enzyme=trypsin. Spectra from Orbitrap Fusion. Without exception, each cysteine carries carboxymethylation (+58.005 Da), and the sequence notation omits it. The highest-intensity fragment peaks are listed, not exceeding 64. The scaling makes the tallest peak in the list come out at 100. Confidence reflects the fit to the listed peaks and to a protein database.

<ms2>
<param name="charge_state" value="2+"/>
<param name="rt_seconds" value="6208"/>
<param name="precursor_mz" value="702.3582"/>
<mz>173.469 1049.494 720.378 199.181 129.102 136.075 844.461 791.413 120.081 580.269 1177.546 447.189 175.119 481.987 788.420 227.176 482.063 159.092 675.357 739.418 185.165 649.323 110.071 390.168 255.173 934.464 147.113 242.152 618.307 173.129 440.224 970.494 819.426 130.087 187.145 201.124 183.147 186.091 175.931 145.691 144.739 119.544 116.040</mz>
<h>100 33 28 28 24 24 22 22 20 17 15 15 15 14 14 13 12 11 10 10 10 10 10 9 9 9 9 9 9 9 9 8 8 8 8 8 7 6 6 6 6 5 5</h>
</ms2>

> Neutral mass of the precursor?
By the relation M = (m/z − 1.00728) × 2, M is 1402.702 Da.

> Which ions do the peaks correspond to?
mz,ion
147.11,y1
649.32,y5
819.43,y7
934.46,y8
1049.49,y9
1177.55,y10
227.18,b2
129.10,y1-18
130.09,y1-17
580.27,y10-18(2+)
199.18,a2

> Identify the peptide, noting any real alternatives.
ILQDDVACDIIK (0.99)

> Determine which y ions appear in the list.
y1, y5, y7, y8, y9 and y10.

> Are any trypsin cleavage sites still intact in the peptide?
Zero missed sites.

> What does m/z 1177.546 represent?
The m/z 1177.546 peak is y10, meaning the last 10 residues (QDDVACDIIK), charge 1+.

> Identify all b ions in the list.
b2.